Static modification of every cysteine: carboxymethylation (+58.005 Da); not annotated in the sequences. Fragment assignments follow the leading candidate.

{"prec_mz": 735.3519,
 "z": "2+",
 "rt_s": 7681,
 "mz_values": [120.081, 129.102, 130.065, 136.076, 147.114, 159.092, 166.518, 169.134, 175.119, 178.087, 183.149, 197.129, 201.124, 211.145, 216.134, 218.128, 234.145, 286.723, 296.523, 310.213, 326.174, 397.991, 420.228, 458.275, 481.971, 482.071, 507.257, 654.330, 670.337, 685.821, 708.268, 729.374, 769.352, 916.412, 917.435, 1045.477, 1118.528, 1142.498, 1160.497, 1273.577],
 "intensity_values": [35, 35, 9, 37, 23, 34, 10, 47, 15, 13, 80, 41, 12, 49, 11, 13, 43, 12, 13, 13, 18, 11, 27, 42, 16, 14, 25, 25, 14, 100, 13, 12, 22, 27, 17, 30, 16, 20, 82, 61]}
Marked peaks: {"147.114": "y1 +K", "234.145": "y2 +S", "420.228": "y3 +W", "507.257": "y4 +S", "654.330": "y5 +F", "769.352": "y6 +D", "916.412": "y7 +F", "1045.477": "y8 +E", "1160.497": "y9 +S(fo)", "1273.577": "y10 +L", "685.821": "y11++ +P", "197.129": "b2 +VP", "310.213": "b3 +L", "129.102": "y1-H2O", "216.134": "y2-H2O", "1142.498": "y9-H2O", "169.134": "a2", "183.149": "int. PL-CO", "211.145": "int. PL", "326.174": "int. PLS(fo)", "120.081": "immonium F", "159.092": "immonium W"}
Assignment: VPLS(fo)EFDFSWSK, probability 90%
Theoretical neutral mass: 1468.6874 Da
Share of listed intensity explained: 74%
Bonds covered: 11 of 11
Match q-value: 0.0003
Protein match: ATP-dependent RNA helicase DDX18 (DDX18, Q9NVP1)
Taxon: Homo sapiens
Observed mass: 1468.689 Da
Residues the ladder does not order: none

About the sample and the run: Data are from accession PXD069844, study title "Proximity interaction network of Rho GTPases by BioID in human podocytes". Sampled organism(s): Homo sapiens. The sample: material: immortalized podocytes, streptavidin pulldown; treatment: BioID bait Cdc42; genotype: wild type. The proteins underwent trypsin digestion. Acquisition was done on Orbitrap Fusion.